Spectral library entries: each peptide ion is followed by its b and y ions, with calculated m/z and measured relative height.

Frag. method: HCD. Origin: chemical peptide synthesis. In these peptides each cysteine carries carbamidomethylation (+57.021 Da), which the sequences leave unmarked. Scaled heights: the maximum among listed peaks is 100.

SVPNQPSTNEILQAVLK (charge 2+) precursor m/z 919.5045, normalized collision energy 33
147.1128; 12 <y1> / 187.1077; 3 <b2> / 260.1969; 14 <y2> / 284.1605; 1 <b3> /
359.2653; 5 <y3> / 398.2034; 10 <b4> / 430.3024; 12 <y4> / 526.2620; 2 <b5> /
558.3610; 10 <y5> / 656.8772; 9 <y12(2+)> / 671.4450; 17 <y6> / 710.3468; 1 <b7> /
720.9065; 1 <y13(2+)> / 784.5291; 8 <y7> / 826.4543; 11 <y15(2+)> / 913.5717; 7 <y8> /
1027.6146; 9 <y9> / 1128.6624; 7 <y10> / 1215.6943; 10 <y11> / 1312.7471; 100 <y12> /
1440.8057; 4 <y13> / 1554.8486; 3 <y14> / 1651.9014; 2 <y15>

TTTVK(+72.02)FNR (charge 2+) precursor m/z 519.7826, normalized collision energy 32
203.1026; 36 <b2> / 289.1619; 12 <y2> / 304.1503; 5 <b3> / 318.6768; 12 <y4(2+)> /
368.2110; 12 <y5(2+)> / 403.2187; 3 <b4> / 418.7349; 13 <y6(2+)> / 436.2303; 60 <y3> /
469.2587; 1 <y7(2+)> / 636.3464; 92 <y4> / 735.4148; 50 <y5> / 750.4033; 2 <b6> /
836.4625; 100 <y6> / 937.5101; 5 <y7>

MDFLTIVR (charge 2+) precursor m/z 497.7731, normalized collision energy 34
175.1190; 44 <y1> / 247.0747; 59 <b2> / 274.1874; 9 <y2> / 387.2714; 14 <y3> /
394.1431; 18 <b3> / 488.3191; 100 <y4> / 601.4032; 63 <y5> / 748.4716; 77 <y6> /
863.4985; 67 <y7>

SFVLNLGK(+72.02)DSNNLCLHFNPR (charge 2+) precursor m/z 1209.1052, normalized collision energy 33
175.1190; 22 <y1> / 235.1077; 100 <b2> / 272.1717; 38 <y2> / 334.1761; 75 <b3> /
386.2146; 27 <y3> / 447.2602; 16 <b4> / 533.2831; 40 <y4> / 670.3420; 61 <y5> /
674.3872; 9 <b6> / 783.4260; 23 <y6> / 1743.8231; 17 <y14>

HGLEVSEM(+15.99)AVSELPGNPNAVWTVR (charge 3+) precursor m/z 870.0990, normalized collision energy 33
175.1190; 12 <y1> / 195.0876; 2 <b2> / 274.1874; 2 <y2> / 308.1717; 2 <b3> /
312.1610; 1 <b6(2+)> / 375.2350; 7 <y3> / 376.6823; 1 <b7(2+)> / 437.2143; 6 <b4> /
450.2000; 21 <b8(2+)> / 471.7614; 4 <y8(2+)> / 485.7186; 14 <b9(2+)> / 528.7829; 1 <y9(2+)> /
535.2527; 4 <b10(2+)> / 536.2827; 14 <b5> / 561.3143; 12 <y4> / 578.7688; 4 <b11(2+)> /
605.8200; 11 <y11(2+)> / 623.3148; 5 <b6> / 643.2901; 1 <b12(2+)> / 660.3828; 7 <y5> /
662.3621; 1 <y12(2+)> / 731.4199; 5 <y6> / 752.3574; 12 <b7> / 845.4628; 4 <y7> /
855.4521; 1 <y16(2+)> / 899.3928; 15 <b8> / 942.5156; 43 <y8> / 970.4299; 32 <b9> /
1056.5585; 5 <y9> / 1069.4983; 14 <b10> / 1113.5800; 11 <y10> / 1156.5303; 3 <b11> /
1210.6327; 100 <y11> / 1285.5729; 15 <b12> / 1323.7168; 5 <y12> / 1398.6570; 9 <b13> /
1452.7594; 2 <y13> / 1539.7914; 6 <y14> / 1666.7742; 1 <b16>

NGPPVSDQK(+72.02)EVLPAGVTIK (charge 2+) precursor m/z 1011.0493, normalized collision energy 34
147.1128; 15 <y1> / 172.0717; 5 <b2> / 260.1969; 11 <y2> / 269.1244; 31 <b3> /
361.2445; 27 <y3> / 366.1772; 5 <b4> / 460.3130; 4 <y4> / 465.2456; 7 <b5> /
517.3344; 11 <y5> / 552.2776; 3 <b6> / 588.3715; 3 <y6> / 685.4243; 100 <y7> /
798.5084; 26 <y8> / 876.9907; 3 <y16(2+)> / 897.5768; 10 <y9> / 925.5171; 33 <y17(2+)> /
995.4792; 2 <b9> / 1026.6194; 16 <y10> / 1226.7355; 8 <y11> / 1354.7941; 5 <y12> /
1469.8210; 8 <y13> / 1556.8530; 16 <y14> / 1655.9214; 4 <y15> / 1752.9742; 9 <y16>

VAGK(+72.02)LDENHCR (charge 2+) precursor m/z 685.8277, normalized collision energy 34
171.1128; 100 <b2> / 175.1190; 45 <y1> / 228.1343; 15 <b3> / 428.2504; 64 <b4> /
541.3344; 8 <b5> / 600.7750; 68 <y9(2+)> / 656.3614; 7 <b6> / 899.4469; 2 <b8> /
1036.5059; 8 <b9> / 1200.5426; 40 <y9> / 1271.5797; 3 <y10>